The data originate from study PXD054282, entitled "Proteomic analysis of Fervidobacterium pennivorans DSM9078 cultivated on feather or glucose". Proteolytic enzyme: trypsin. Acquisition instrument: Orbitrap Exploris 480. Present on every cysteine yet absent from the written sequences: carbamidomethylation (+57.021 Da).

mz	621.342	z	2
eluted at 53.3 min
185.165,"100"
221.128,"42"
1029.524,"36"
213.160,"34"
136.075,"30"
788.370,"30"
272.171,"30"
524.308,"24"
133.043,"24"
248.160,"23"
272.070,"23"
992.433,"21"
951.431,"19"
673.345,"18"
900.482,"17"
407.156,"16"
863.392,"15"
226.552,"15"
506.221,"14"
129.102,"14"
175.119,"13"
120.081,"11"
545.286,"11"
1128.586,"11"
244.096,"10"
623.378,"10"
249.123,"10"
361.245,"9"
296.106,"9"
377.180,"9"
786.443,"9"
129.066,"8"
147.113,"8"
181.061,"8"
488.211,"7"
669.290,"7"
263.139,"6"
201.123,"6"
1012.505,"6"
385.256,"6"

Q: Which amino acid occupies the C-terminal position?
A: Lysine (K).

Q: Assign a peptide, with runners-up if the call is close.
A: IVENYVYITK - 99%

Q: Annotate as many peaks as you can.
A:
* 185.165 = a2
* 1029.524 = y8
* 213.160 = b2
* 136.075 = Imm-Y
* 524.308 = y4
* 248.160 = y2
* 900.482 = y7
* 407.156 = internal ENY
* 506.221 = internal VENY
* 129.102 = y1-18
* 1128.586 = y9
* 623.378 = y5
* 361.245 = y3
* 377.180 = internal NYV
* 786.443 = y6
* 147.113 = y1
* 263.139 = internal YV
* 1012.505 = y8-17

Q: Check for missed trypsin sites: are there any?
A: There are none.

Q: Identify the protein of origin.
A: Glycine--tRNA ligase beta subunit (glyS, H9UCQ5), residues 105 to 114.

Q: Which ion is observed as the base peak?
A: The peak at m/z 185.165 is the ion a2, which here means the first 2 residues (IV), charge 1+, minus CO.

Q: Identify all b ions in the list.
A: b2.